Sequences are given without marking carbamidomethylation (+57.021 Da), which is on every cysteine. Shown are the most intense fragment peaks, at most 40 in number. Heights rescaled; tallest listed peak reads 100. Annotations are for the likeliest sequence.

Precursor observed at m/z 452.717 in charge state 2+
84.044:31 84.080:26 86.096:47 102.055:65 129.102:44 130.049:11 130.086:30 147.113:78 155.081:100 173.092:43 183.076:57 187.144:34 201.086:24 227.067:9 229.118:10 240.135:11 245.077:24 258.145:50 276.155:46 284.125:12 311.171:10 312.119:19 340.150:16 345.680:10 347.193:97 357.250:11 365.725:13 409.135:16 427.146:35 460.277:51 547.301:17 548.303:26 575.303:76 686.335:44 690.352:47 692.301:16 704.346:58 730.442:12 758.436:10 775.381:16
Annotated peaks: y1 +K = 147.113 | y2 +E = 276.155 | y3 +A = 347.193 | y4 +L = 460.277 | y5 +D = 575.303 | y6 +E = 704.346 | y7 +A = 775.381 | b2 +EA = 201.086 | y1-18 = 129.102 | y1-17 = 130.086 | y2-18 = 258.145 | y6-18 = 686.335 | b2-18 = 183.076 | b3-18 = 312.119 | b4-18 = 427.146 | a1 = 102.055 | a2 = 173.092 | int(ED-18) = 227.067 | int(DL) = 229.118 | int(ED) = 245.077 | imm E-18 = 84.044 | imm K-17 = 84.080 | imm L/I = 86.096
Putative peptide: EAEDLAEK
ID confidence: high
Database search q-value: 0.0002 | Source protein: GAP45 (TGME49_223940, S8GEQ1) | Location: 17-24 | Residues whose order the peaks leave open: none

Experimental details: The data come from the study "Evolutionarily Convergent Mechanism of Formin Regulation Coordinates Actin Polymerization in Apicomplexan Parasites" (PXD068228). Organism of origin: Toxoplasma gondii ME49. The study asks how formin 1 (FRM1) in Toxoplasma gondii is positioned at the parasite apex and regulated during the switch from intracellular replication to motility. Proteins bound to beads, likely co-purifying with FRM1, were identified by mass spectrometry; this revealed a complex with a protein methyltransferase. The sample: strain: ME49; extract: in-gel tryptic digest. Cleaved with trypsin. Source instrument: Orbitrap Eclipse.